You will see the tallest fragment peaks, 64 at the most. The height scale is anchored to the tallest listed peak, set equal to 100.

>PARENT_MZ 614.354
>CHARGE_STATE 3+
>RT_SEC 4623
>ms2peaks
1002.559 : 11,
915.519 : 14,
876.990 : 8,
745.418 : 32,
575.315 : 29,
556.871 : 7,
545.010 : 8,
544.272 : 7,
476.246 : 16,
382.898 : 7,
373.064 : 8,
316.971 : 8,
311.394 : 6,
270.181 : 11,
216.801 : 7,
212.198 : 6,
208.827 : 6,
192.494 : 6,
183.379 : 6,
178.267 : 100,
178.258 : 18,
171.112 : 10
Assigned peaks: y7 745.42, y5 575.32, y4 476.25, y9 915.52, y10 1002.56, b3 270.18, b2 171.11
Plausible peptides:
#1 GLVAVITGGASGLGLVTAER, good, 90%
Chemical formula: C80H141N23O26; Bond coverage: 7 of 19; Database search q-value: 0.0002; Protein match: 3-hydroxyacyl-CoA dehydrogenase type-2 (HSD17B10, A0A096NBK4); Residues: 10-29; Observed mass: 1840.040 Da; Stretches of unproven order: G1-L2, A4-A10, G12-L13, G14-L15, T17-R20

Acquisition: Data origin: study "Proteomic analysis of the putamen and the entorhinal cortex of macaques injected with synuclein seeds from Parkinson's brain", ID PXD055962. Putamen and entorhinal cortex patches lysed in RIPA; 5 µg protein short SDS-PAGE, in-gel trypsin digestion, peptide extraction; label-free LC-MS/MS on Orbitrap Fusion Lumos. The sample: organism: Papio (baboon). Proteins were subjected to digestion with trypsin. Fragmentation: HCD; instrument: Orbitrap Fusion Lumos.